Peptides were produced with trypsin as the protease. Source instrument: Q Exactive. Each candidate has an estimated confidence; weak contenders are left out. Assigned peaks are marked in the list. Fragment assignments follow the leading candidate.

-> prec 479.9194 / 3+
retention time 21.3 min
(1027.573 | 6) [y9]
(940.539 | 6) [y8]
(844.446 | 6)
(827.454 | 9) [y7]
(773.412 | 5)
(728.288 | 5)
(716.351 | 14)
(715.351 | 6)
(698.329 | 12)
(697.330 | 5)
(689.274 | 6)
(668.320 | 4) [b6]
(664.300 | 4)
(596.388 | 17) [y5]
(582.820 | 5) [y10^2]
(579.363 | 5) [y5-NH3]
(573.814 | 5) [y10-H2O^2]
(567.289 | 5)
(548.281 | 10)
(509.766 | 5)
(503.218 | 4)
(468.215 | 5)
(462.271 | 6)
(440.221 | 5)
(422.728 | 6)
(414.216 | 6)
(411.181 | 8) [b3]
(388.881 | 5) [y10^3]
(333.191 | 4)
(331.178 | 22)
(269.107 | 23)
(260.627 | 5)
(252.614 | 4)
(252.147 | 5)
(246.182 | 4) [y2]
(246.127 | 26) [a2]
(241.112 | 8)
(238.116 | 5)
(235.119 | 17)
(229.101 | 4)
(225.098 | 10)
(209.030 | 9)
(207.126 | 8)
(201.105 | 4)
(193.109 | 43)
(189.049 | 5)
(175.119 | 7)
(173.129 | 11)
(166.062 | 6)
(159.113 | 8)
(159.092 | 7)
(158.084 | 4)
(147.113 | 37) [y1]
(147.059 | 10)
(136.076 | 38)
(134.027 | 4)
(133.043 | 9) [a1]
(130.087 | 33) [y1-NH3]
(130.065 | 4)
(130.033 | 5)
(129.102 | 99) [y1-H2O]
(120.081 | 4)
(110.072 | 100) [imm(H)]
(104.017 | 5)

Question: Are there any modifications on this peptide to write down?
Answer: Yes: carbamidomethylation on C1 and propionamide on C7.

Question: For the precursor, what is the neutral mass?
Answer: That works out to 1436.736 Da: (m/z − 1.00728) × 3.

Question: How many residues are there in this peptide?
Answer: Peptide length = 12 residues.

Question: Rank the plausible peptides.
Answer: C[Carbamidomethyl]IHSIGC[Propionamide]PRPVK (0.90)